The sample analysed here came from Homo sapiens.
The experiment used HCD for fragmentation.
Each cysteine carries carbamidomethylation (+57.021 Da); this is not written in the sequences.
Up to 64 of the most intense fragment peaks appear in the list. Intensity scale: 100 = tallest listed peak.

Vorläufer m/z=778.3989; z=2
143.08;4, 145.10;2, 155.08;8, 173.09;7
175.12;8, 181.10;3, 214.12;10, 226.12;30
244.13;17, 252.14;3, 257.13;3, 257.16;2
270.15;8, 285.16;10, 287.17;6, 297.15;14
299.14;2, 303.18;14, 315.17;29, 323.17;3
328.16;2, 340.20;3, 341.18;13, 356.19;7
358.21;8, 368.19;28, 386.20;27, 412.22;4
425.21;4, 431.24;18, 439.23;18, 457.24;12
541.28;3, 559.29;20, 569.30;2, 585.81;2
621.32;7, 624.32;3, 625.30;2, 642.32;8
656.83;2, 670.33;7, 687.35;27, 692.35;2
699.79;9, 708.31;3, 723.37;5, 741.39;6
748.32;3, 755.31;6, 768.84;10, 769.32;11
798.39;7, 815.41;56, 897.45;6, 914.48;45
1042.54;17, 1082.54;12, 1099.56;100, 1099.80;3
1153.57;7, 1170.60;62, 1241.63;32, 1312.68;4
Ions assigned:
175.12,y1 +R
303.18,y2 +Q
431.24,y3 +Q
559.29,y4 +Q
687.35,y5 +Q
815.41,y6 +Q
914.48,y7 +V
1042.54,y8 +Q
1099.56,y9 +G
1170.60,y10 +A
585.81,y10^2+
1241.63,y11 +A
621.32,y11^2+
1312.68,y12 +A
656.83,y12^2+
692.35,y13^2+ +A
173.09,b2 +AT
244.13,b3 +A
315.17,b4 +A
386.20,b5 +A
457.24,b6 +A
642.32,b8 +GQ
741.39,b9 +V
541.28,y4-18
670.33,y5-17
798.39,y6-17
897.45,y7-17
1082.54,y9-17
1153.57,y10-17
155.08,b2-18
226.12,b3-18
297.15,b4-18
368.19,b5-18
439.23,b6-18
624.32,b8-18
625.30,b8-17
723.37,b9-18
145.10,a2
287.17,a4
358.21,a5
143.08,AA internal
214.12,AAA internal
257.13,QQ internal
285.16,GQV internal
328.16,AAGQ internal
356.19,QVQ internal
Candidate: ATAAAAGQVQQQQQR
Posterior probability: 0.99
Modified residues: none | Monoisotopic mass: 1554.7863 Da | Explained intensity: 89% | Backbone bonds with an ion: 13 of 14 | From protein: Protein phosphatase 1 regulatory subunit 14C (PPP1R14C, Q8TAE6) | Position in protein: 51-65 | Observed mass: 1554.783 Da